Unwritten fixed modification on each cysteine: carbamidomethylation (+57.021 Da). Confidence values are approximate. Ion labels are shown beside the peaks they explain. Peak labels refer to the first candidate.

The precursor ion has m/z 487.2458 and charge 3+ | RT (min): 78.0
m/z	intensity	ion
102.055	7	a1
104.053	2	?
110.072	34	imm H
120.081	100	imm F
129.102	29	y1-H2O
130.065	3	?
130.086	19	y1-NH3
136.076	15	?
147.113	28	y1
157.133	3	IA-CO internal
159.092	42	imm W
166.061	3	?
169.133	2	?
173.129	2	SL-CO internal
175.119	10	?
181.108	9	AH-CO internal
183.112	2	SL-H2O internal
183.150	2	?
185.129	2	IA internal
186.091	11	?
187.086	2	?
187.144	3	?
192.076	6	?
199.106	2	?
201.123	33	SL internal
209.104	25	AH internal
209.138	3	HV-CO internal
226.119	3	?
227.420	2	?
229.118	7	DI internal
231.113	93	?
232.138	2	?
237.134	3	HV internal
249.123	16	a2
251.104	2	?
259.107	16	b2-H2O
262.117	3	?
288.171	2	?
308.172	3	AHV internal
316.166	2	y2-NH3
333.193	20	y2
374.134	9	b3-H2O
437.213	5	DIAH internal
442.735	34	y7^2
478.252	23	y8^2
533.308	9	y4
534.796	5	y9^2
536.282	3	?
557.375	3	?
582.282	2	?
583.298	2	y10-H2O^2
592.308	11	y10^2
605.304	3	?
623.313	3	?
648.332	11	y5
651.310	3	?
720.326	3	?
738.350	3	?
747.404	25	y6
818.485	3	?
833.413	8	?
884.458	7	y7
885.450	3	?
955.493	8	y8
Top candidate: EFDIAHVDSLWK [99%]
Monoisotopic mass: 1458.7143 Da; Error: +0.8 ppm; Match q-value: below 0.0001; Source protein: Carboxyl-terminal protease family protein (MXAN_5808, Q1D078)

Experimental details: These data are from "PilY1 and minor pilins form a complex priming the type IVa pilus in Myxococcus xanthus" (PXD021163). The sample comes from Myxococcus xanthus DK 1622. Experimental condition: strain: DK1622 derivative. Cleaved with trypsin. Spectrometer: Q Exactive.